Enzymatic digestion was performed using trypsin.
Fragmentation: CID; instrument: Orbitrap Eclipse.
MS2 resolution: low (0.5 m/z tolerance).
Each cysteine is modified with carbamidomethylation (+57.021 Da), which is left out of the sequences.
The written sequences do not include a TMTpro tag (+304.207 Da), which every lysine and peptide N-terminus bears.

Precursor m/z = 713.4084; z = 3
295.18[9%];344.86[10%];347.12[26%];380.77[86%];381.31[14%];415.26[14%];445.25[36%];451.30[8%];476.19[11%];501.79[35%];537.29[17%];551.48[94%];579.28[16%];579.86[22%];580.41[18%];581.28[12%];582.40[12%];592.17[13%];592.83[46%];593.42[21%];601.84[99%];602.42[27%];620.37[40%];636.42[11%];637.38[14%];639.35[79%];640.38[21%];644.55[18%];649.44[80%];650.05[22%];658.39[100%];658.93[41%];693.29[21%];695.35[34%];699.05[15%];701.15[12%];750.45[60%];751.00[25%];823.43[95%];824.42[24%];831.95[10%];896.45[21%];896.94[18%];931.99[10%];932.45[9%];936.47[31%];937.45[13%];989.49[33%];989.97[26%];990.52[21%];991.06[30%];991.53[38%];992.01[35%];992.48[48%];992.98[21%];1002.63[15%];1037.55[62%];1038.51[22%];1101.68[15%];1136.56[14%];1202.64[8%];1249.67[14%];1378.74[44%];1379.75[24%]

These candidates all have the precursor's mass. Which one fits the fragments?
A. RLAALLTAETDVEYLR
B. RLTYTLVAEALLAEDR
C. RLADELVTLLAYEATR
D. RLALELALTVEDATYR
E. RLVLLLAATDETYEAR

RLADELVTLLAYEATR, option C. In terms of matched b and y ions, the counts are 3 for A, 0 for B, 22 for C, 2 for D and 3 for E.

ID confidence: 0.99
Assigned peaks:
- 347.12: y3+
- 380.77: b4++
- 445.25: b5++
- 476.19: y4+
- 501.79: b6++
- 551.48: b7++
- 592.83: b8-H2O++
- 601.84: b8++
- 639.35: y5+
- 640.38: y5+ iso1
- 649.44: b9-H2O++
- 658.39: b9++
- 693.29: y6-NH3+
- 750.45: b11++
- 823.43: y7+
- 824.42: y7+ iso1
- 831.95: b12++
- 896.45: b13++
- 931.99: b14++
- 936.47: y8+
- 937.45: y8+ iso1
- 1002.63: b6+
- 1037.55: y9+
- 1038.51: y9+ iso1
- 1101.68: b7+
- 1136.56: y10+
- 1202.64: b8+
- 1249.67: y11+
- 1378.74: y12+
- 1379.75: y12+ iso1